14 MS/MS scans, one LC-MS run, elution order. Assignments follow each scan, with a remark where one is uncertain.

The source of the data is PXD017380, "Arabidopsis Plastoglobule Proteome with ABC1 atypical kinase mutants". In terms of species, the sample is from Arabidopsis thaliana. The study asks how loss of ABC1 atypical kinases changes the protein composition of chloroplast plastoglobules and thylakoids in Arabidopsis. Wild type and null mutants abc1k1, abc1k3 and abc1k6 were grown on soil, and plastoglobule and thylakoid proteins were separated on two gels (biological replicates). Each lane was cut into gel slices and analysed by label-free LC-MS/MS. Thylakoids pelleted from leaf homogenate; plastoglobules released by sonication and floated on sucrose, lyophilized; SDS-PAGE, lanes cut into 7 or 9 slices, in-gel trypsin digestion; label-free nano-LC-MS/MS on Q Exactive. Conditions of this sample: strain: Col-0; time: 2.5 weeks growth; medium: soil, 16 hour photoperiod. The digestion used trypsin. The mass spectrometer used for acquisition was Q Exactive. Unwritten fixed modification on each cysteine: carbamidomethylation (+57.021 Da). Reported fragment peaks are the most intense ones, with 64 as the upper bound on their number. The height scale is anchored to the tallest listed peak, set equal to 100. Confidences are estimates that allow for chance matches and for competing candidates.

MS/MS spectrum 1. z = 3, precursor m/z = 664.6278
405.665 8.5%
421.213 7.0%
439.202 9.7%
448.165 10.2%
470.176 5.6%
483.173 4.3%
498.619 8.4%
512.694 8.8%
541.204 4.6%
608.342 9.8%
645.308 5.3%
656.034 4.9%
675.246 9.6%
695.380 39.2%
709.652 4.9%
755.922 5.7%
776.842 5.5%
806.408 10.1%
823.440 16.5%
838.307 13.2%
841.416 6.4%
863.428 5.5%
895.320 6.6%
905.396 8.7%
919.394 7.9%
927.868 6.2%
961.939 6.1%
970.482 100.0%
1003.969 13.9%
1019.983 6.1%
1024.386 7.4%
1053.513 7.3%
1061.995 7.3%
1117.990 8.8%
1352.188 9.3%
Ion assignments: [(608.34, "y5"), (695.38, "y6"), (823.44, "y7"), (1053.51, "y9"), (439.20, "b3"), (675.25, "b5"), (838.31, "b6"), (470.18, "b7^2+"), (421.21, "y3-NH3"), (806.41, "y7-NH3")]
What it could be:
1) M(ox)KYPDYTETQSGLQYK with an aluminium ion in place of three protons (+23.958 Da) (unlocalised) (uncertain, 40%)
2) something unlisted (uncertain, 60%)
Neutral mass: 1990.862 Da

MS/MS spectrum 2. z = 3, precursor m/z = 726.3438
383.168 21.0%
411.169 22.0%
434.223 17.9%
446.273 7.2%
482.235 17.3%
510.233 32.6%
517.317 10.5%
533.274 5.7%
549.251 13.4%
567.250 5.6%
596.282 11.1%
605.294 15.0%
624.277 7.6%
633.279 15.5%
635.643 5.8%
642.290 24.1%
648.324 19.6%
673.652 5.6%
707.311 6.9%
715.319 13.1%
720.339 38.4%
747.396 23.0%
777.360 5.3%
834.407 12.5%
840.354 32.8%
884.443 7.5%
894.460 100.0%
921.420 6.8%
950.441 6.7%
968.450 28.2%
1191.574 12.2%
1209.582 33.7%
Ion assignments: [(434.22, "y4"), (549.25, "y5"), (648.32, "y6"), (747.40, "y7"), (894.46, "y8"), (1209.58, "y10"), (605.29, "y10^2+"), (834.41, "y14^2+"), (673.65, "y17^3+"), (411.17, "b4"), (510.23, "b5"), (624.28, "b6"), (840.35, "b8"), (968.45, "b9"), (642.29, "b11^2+"), (1191.57, "y10-H2O"), (596.28, "y10-H2O^2+"), (707.31, "b7-H2O"), (950.44, "b9-H2O"), (633.28, "b11-H2O^2+"), (383.17, "a4"), (482.24, "a5"), (720.34, "parent-H2O^3+")]
What it could be:
1) ASDHVNTDKPW(diox)FVVDATDK (probable, 90%)
Share of listed intensity explained: 88%
Cleavages seen: 11 of 18
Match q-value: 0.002
Protein's organism: Arabidopsis thaliana
Neutral mass: 2176.010 Da
Stretches of unproven order: A1-S2, D3-H4, T7-D8, P10-W11, A16-K19

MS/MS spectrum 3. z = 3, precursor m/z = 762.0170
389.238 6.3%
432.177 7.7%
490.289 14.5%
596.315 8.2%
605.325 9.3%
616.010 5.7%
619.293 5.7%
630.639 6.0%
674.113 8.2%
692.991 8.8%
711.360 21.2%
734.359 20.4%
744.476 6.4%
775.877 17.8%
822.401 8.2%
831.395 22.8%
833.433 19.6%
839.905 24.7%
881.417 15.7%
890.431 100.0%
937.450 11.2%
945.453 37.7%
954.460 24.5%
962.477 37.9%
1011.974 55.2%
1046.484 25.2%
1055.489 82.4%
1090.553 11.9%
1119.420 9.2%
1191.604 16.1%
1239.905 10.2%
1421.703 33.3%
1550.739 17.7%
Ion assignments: [(389.24, "y3"), (490.29, "y4"), (605.33, "y5"), (734.36, "y6"), (833.43, "y7"), (962.48, "y8"), (1090.55, "y9"), (1191.60, "y10"), (596.32, "y10^2+"), (1421.70, "y12"), (711.36, "y12^2+"), (1550.74, "y13"), (775.88, "y13^2+"), (839.91, "y14^2+"), (890.43, "y15^2+"), (954.46, "y16^2+"), (1011.97, "y17^2+"), (1055.49, "y18^2+"), (945.45, "y8-NH3"), (831.40, "y14-NH3^2+"), (881.42, "y15-H2O^2+"), (1046.48, "y18-H2O^2+"), (432.18, "internal SDQT")]
What it could be:
1) SSSDQTQETETKEVEDTIEK (secure, 99%)
Share of listed intensity explained: 89%
Cleavages seen: 15 of 19
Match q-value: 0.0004
Protein's organism: Arabidopsis thaliana
Neutral mass: 2283.029 Da
Peptide ends: one end was not made by the enzyme
Stretches of unproven order: T9-E10, I18-K20

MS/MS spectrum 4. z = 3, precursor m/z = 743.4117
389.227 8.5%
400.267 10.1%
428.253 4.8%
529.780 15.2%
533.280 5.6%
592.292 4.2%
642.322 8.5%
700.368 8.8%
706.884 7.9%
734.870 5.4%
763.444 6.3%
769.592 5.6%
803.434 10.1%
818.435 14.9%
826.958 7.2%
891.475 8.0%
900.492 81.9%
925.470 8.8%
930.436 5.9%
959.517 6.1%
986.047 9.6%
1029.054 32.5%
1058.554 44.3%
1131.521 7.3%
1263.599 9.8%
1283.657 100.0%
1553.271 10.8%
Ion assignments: [(803.43, "y8"), (1058.55, "y11"), (529.78, "y11^2+"), (1283.66, "y13"), (826.96, "y16^2+"), (900.49, "y17^2+"), (1029.05, "y20^2+"), (428.25, "b5"), (818.44, "y16-NH3^2+"), (891.48, "y17-H2O^2+")]
What it could be:
1) GLSGIFQLKPQPGTTASGKPDK with an M+1 precursor (probable, 90%)
Share of listed intensity explained: 71%
Cleavages seen: 6 of 21
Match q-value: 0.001
Neutral mass: 2227.213 Da (M+1 peak)
Stretches of unproven order: G1-L2, S3-I5, Q7-K9, P10-Q11, P12-T14, T15-K22

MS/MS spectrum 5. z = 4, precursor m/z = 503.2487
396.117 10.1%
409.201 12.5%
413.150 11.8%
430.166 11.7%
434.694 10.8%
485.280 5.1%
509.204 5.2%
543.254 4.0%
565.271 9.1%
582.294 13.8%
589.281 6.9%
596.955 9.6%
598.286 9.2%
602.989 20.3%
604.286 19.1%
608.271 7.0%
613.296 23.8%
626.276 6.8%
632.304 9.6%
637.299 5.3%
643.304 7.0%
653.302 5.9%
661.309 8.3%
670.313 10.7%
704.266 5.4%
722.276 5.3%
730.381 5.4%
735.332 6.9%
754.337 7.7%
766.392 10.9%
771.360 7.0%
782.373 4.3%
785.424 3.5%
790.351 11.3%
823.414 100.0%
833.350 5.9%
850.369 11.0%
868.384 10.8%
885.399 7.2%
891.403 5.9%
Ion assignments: [(643.30, "y5"), (771.36, "y6"), (885.40, "y7"), (613.30, "y11^2+"), (670.31, "y12^2+"), (430.17, "b3"), (543.25, "b4"), (626.28, "y5-NH3"), (754.34, "y6-NH3"), (868.38, "y7-NH3"), (434.69, "y7-NH3^2+"), (604.29, "y11-H2O^2+"), (661.31, "y12-H2O^2+"), (413.15, "b3-NH3")]
What it could be:
1) WQDIKNPGSVNQDPIFK with an aluminium ion in place of three protons (+23.958 Da); the site is not settled (uncertain, 40%)
2) something unlisted (uncertain, 60%)
Neutral mass: 2008.966 Da

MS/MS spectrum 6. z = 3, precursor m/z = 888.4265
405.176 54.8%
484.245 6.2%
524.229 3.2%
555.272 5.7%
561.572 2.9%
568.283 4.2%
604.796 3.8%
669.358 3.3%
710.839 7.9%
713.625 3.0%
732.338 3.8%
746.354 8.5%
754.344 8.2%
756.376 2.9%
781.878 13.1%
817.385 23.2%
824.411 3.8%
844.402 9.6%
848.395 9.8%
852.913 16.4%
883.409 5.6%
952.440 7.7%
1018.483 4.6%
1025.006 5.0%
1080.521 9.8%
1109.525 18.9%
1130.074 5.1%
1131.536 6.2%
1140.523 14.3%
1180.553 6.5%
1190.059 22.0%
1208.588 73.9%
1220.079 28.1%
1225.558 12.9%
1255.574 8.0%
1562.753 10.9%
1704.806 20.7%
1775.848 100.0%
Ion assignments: [(405.18, "y4"), (1109.53, "b9"), (555.27, "b9^2+"), (1208.59, "b10"), (604.80, "b10^2+"), (710.84, "b12^2+"), (746.35, "b13^2+"), (1562.75, "b14"), (781.88, "b14^2+"), (817.39, "b15^2+"), (1704.81, "b16"), (852.91, "b16^2+"), (1775.85, "b17"), (1080.52, "b21^2+"), (669.36, "b6-H2O"), (484.25, "internal PSEAV")]
What it could be:
1) AVEIHHGW(ox)YVPDAAAAAPSEAVPM(ox)AA (outside chance, 20%)
2) AVEIH(ox)HGWYVPDAAAAAPSEAVPM(ox)AA (outside chance, 5%)
3) AVEIHH(ox)GWYVPDAAAAAPSEAVPM(ox)AA (outside chance, 5%)
4) something unlisted (favoured, 70%)
Too few site-determining ions to place the modification firmly.
Neutral mass: 2662.258 Da

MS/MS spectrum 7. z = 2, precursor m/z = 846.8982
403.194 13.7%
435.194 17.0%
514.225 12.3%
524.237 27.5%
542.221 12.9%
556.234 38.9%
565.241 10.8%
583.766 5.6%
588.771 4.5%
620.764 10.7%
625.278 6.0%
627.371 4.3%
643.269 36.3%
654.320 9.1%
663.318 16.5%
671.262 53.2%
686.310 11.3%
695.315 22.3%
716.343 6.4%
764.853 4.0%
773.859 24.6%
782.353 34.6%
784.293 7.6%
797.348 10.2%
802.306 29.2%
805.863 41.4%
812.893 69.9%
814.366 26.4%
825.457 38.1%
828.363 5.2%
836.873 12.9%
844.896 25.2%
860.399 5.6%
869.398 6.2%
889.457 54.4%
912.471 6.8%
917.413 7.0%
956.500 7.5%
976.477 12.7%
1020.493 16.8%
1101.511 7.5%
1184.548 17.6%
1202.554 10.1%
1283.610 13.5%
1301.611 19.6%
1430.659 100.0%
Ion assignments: [(716.34, "b7"), (860.40, "b9"), (917.41, "b10"), (1101.51, "b12"), (1202.55, "b13"), (1301.61, "b14"), (1430.66, "b15"), (1184.55, "b13-H2O"), (1283.61, "b14-H2O")]
What it could be:
1) GFSISSHGSGPSTVEPF (probable, 85%)
2) something unlisted (outside chance, 15%)
Share of listed intensity explained: 20%
Cleavages seen: 7 of 16
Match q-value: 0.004
Neutral mass: 1691.782 Da
Peptide ends: one end was not made by the enzyme
Stretches of unproven order: G1-H7, G8-S9, P11-S12, P16-F17

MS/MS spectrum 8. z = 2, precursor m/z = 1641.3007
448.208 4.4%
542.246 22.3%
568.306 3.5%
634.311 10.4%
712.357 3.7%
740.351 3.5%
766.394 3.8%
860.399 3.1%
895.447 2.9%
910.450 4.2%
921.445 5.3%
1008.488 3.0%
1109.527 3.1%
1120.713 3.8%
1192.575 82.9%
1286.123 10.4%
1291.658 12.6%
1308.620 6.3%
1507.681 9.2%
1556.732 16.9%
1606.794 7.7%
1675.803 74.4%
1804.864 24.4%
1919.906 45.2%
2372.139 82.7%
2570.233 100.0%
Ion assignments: [(448.21, "y4"), (634.31, "y6"), (921.45, "y9"), (1008.49, "y10"), (1192.58, "y12"), (1291.66, "y13"), (1675.80, "y17"), (1804.86, "y18"), (1919.91, "y19"), (2372.14, "y23"), (2570.23, "y25"), (712.36, "b7"), (910.45, "b9"), (1606.79, "b15"), (542.25, "internal PDTLD")]
What it could be:
1) AVPDTLDPTPEILDEPASEVPSSSSISVDADK (probable, 90%)
Share of listed intensity explained: 88%
Cleavages seen: 11 of 31
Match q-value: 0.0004
Protein's organism: Arabidopsis thaliana
Neutral mass: 3280.587 Da
Peptide ends: one end was not made by the enzyme
Stretches of unproven order: A1-D7, P8-T9, P10-L13, P16-E19, P21-S22, S24-I26, S27-V28, D29-K32

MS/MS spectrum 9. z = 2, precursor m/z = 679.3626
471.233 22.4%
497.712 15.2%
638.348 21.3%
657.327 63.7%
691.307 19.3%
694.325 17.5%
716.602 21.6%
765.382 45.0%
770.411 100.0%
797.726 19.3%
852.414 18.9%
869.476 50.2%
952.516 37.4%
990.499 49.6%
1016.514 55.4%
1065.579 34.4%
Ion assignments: [(657.33, "y5"), (770.41, "y6"), (869.48, "y7"), (1016.51, "y8"), (952.52, "y8-CH4SO"), (471.23, "b4-H2O")]
What it could be:
1) EVIM(ox)VLM(diox)AYIK (outside chance, 35%)
2) something unlisted (favoured, 65%)
Neutral mass: 1356.711 Da

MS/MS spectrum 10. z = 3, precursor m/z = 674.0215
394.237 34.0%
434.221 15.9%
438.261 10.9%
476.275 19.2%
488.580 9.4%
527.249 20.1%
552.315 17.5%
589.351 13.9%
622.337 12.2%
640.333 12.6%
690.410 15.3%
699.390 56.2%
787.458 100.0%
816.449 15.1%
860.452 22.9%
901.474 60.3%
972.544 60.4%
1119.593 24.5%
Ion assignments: [(476.28, "y4"), (589.35, "y5"), (690.41, "y6"), (787.46, "y7"), (394.24, "y7^2+"), (972.54, "y9"), (1119.59, "y10"), (527.25, "b5"), (640.33, "b6"), (552.32, "internal PQVLN"), (699.39, "internal PQVLNF")]
What it could be:
1) SDPQVLNFFANPTITVEK (probable, 90%)
Share of listed intensity explained: 72%
Cleavages seen: 8 of 17
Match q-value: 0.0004
Protein's organism: Arabidopsis thaliana
Neutral mass: 2019.043 Da
Peptide ends: one end was not made by the enzyme
Stretches of unproven order: S1-V5, N7-F8, A10-N11, T15-K18

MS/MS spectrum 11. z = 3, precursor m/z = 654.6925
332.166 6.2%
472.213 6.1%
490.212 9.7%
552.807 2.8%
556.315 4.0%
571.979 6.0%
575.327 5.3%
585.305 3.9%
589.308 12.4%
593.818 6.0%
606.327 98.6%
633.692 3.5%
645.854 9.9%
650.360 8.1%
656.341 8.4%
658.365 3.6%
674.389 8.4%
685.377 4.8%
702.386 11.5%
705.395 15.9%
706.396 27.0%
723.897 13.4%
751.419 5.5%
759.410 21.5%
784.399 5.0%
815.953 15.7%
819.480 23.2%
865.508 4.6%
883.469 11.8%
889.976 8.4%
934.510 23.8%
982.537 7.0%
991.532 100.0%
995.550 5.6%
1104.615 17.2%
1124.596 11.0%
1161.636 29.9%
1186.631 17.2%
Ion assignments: [(656.34, "y6"), (784.40, "y7"), (883.47, "y8"), (982.54, "y9"), (1186.63, "y11"), (593.82, "y11^2+"), (650.36, "y12^2+"), (723.90, "y13^2+"), (759.41, "y14^2+"), (815.95, "y15^2+"), (332.17, "b3"), (585.31, "y11-NH3^2+")]
What it could be:
1) LAM(ox)LAFLGFVVQHN(deam)VTGK (probable, 90%)
Share of listed intensity explained: 21%
Cleavages seen: 9 of 17
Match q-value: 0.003
Neutral mass: 1961.056 Da
Stretches of unproven order: L1-M3, G8-F9, H13-K18

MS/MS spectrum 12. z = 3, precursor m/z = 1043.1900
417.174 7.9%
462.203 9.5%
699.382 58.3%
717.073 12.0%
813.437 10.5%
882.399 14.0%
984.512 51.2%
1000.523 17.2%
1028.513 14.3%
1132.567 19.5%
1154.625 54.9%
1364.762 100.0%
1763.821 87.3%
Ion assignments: [(699.38, "y6"), (984.51, "y9"), (1154.63, "y11"), (1364.76, "y13"), (813.44, "b7"), (1028.51, "b10"), (1763.82, "b17"), (882.40, "b17^2+"), (1000.52, "a10")]
What it could be:
1) PRPAYLDGSAPGDFGFDPLGLGEVPANLER (uncertain, 60%)
2) something unlisted (uncertain, 40%)
Neutral mass: 3126.548 Da

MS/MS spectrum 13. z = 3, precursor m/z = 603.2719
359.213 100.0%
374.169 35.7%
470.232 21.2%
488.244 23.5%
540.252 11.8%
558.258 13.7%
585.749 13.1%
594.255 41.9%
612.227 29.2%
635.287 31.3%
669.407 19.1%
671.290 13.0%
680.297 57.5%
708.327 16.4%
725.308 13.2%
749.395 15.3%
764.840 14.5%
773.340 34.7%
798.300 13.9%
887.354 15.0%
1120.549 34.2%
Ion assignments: [(488.24, "y4"), (635.29, "y5"), (887.35, "y7"), (680.30, "y11^2+"), (773.34, "y12^2+"), (470.23, "y4-H2O"), (671.29, "y11-H2O^2+"), (374.17, "internal PFE"), (612.23, "internal PFEVD(al)"), (725.31, "internal PFEVD(al)I")]
What it could be:
1) YVWPFEVDIM(ox)EPSR and an aluminium ion in place of three protons (+23.958 Da), position not fixed by the fragments (uncertain, 40%)
2) something unlisted (uncertain, 60%)
Neutral mass: 1806.794 Da

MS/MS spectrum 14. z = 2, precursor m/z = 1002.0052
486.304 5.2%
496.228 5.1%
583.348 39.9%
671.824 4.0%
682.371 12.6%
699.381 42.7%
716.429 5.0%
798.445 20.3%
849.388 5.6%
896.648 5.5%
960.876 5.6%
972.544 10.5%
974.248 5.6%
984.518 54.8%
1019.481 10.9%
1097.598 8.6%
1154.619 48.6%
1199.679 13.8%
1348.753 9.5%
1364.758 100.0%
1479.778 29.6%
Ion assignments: [(699.38, "y6"), (798.45, "y7"), (984.52, "y9"), (1097.60, "y10"), (1154.62, "y11"), (1364.76, "y13"), (1479.78, "y14"), (849.39, "b8"), (1019.48, "b10")]
What it could be:
1) GDFGFDPLGLGEVPANLER (probable, 90%)
Share of listed intensity explained: 72%
Cleavages seen: 7 of 18
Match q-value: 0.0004
Protein's organism: Arabidopsis thaliana
Neutral mass: 2001.996 Da
Peptide ends: one end was not made by the enzyme
Stretches of unproven order: G1-F5, P7-L8, G11-E12, P14-R19